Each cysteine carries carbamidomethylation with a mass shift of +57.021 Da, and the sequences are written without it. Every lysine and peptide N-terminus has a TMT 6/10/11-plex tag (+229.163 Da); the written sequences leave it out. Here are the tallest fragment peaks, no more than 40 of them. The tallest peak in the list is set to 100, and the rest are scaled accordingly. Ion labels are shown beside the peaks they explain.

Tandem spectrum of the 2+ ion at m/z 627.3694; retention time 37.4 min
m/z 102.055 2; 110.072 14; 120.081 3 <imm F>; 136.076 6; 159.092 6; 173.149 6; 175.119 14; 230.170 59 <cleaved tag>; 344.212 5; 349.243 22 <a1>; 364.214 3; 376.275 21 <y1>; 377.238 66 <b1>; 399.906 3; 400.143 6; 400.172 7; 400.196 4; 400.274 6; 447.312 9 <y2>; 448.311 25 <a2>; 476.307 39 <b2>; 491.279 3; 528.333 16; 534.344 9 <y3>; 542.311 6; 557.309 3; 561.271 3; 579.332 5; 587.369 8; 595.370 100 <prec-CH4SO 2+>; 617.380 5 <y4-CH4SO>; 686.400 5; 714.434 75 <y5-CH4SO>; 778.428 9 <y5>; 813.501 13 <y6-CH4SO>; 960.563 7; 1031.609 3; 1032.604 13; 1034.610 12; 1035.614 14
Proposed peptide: FVPM(ox)SAK (very strong)
Chemical formula: C52[13C]8H98N10[15N]2O14S
Monoisotopic mass: 1252.7255 Da
Precursor mass error: -1.0 ppm
Matched intensity: 72%
Neutral mass: 1252.724 Da
Order taken from the database: P3-M4

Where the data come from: The sample derives from Rattus norvegicus. Enzymatic digestion was performed using trypsin. Note that the data were acquired on Q Exactive with HCD fragmentation.